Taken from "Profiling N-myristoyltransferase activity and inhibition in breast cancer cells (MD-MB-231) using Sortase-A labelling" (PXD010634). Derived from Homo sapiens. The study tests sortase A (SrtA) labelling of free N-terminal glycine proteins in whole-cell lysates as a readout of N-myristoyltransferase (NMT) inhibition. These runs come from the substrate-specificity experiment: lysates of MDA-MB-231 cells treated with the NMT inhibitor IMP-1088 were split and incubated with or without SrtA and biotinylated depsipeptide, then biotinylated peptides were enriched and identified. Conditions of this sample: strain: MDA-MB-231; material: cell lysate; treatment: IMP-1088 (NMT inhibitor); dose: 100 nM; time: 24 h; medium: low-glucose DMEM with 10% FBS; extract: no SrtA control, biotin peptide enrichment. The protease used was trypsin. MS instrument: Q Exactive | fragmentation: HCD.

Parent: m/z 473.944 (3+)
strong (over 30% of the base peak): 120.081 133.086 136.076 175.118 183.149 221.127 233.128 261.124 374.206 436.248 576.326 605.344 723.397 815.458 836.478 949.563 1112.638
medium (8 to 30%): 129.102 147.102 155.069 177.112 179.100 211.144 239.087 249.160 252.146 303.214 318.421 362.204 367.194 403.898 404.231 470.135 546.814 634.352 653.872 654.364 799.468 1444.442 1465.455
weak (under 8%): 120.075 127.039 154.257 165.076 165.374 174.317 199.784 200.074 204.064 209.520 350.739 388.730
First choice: LPPYLIFC(+57.02)IKR
ID confidence: 99%
Other possibilities: -
PTMs: carbamidomethylation on C8
Chemical formula: C69H110N16O14S
Bonds covered: 9 of 10
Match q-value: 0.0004
From protein: Ubiquitin carboxyl-terminal hydrolase 39 (USP39, Q53GS9)
Species: Homo sapiens
Fragment ions: 120.081: imm. F | 136.076: imm. Y | 175.118: y1 | 183.149: a2 | 211.144: b2 | 233.128: PY-CO internal | 261.124: PY internal | 303.214: y2 | 362.204: y5^2 | 374.206: PYL internal | 403.898: y9^3 | 436.248: y10^3 | 576.326: y4 | 605.344: y9^2 | 653.872: y10^2 | 723.397: y5 | 836.478: y6 | 949.563: y7 | 1112.638: y8